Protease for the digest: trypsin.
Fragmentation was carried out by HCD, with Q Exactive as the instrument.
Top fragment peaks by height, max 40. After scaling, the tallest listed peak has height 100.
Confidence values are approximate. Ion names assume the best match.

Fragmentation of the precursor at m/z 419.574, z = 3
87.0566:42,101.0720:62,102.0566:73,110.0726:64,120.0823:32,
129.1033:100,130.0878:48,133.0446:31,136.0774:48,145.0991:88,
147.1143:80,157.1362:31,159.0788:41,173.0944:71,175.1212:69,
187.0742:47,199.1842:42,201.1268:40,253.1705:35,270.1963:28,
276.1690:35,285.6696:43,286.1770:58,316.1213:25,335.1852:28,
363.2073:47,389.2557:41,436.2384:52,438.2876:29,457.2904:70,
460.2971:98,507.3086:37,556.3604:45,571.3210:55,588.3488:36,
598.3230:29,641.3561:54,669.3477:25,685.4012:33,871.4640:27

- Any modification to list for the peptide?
  Yes. On the peptide: carbamidomethylation on C5.

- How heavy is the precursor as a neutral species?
  1255.700 Da, where the mass equals 3 times (m/z − 1.00728).

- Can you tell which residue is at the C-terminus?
  Residue: arginine (R).

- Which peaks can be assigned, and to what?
  175.1212 (y1), 276.1690 (y2), 389.2557 (y3), 460.2971 (y4), 588.3488 (y5), 270.1963 (b2), 438.2876 (b4), 598.3230 (b5), 669.3477 (b6), 335.1852 (b6^2), 571.3210 (y5-NH3), 285.6696 (y5-H2O^2), 253.1705 (b2-NH3), 101.0720 (imm. Q), 133.0446 (imm. C(cam))

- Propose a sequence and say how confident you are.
  LRPAC[Carbamidomethyl]AQALTR [very high]

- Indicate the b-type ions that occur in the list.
  b2, b4, b5 and b6.